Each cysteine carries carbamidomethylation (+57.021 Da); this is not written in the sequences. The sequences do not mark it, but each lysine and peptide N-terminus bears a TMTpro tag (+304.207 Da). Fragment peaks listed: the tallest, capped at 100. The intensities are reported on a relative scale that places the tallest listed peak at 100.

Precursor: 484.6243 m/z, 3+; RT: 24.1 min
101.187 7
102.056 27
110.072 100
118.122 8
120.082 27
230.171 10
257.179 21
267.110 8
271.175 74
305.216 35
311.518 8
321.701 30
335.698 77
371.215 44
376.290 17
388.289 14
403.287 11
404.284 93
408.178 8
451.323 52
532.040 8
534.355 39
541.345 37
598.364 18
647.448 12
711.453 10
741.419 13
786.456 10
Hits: {"VHEALM[Oxidation]K": "very high"}
Modifications: oxidation on M6
Formula: C52[13C]14H112N12[15N]4O17S
Monoisotopic mass: 1450.8463 Da
Explained intensity: 76%
Bond coverage: 6 of 6
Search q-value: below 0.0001
Protein's organism: Mus musculus
Identified fragments: 102.056: imm. E, 110.072: imm. H, 267.110: internal-HE, 271.175: b(2)(2+), 305.216: cleaved tag, 335.698: b(3)(2+), 371.215: b(4)(2+), 376.290: a(1), 404.284: b(1), 451.323: y(1), 541.345: b(2), 598.364: y(2), 647.448: y(3)-CH4SO, 711.453: y(3), 741.419: b(4)

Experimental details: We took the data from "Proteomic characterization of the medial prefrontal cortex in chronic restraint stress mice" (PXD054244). Species of origin: Mus musculus. Sample conditions: material: medial prefrontal cortex. Protease: trypsin. The instrument in this experiment was Orbitrap Fusion Lumos.